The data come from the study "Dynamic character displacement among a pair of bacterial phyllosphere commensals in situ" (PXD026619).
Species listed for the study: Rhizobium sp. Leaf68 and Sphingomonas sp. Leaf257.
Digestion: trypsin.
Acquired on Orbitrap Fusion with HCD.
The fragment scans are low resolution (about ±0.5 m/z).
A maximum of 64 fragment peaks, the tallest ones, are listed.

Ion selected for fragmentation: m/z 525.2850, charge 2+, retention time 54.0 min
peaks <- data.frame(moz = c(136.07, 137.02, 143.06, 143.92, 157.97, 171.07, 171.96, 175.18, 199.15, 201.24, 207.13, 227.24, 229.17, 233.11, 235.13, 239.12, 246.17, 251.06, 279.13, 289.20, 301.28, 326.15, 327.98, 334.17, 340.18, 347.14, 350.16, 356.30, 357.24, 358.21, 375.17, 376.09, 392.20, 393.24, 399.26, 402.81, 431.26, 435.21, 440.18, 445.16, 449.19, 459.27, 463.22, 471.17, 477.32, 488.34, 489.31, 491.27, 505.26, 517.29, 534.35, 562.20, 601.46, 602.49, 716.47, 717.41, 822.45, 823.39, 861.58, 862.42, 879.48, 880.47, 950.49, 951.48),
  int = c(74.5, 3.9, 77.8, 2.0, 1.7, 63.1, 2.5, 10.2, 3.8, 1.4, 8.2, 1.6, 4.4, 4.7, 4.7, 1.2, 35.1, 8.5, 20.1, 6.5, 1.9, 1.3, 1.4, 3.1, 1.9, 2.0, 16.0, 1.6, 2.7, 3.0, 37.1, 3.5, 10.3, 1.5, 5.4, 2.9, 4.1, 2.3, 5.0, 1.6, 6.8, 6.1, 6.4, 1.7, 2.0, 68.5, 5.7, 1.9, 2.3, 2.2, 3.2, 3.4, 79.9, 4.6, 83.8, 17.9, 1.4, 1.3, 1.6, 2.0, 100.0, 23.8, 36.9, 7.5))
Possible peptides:
1) VAYDLIEAR [0.99]
Chemical formula: C47H76N12O15; Monoisotopic mass: 1048.5553 Da; Share of listed intensity explained: 86%; Measured neutral mass: 1048.555 Da; Residues whose order the peaks leave open: none
Fragment ions: imm(Y) at 136.07, a2+ at 143.06, b2+ at 171.07, y1+ at 175.18, y2-NH3+ at 229.17, y2+ at 246.17, b3+ at 334.17, y6-H2O++ or y6-NH3++ at 350.16, y3-H2O+ at 357.24, y3-NH3+ at 358.21, y3+ at 375.17, y3+ isotope at 376.09, b4-H2O+ at 431.26, y7++ at 440.18, b4+ at 449.19, y4+ at 488.34, y4+ isotope at 489.31, a5+ at 534.35, b5+ at 562.20, y5+ at 601.46, y5+ isotope at 602.49, y6+ at 716.47, y6+ isotope at 717.41, y7-NH3+ at 862.42, y7+ at 879.48, y7+ isotope at 880.47, y8+ at 950.49, y8+ isotope at 951.48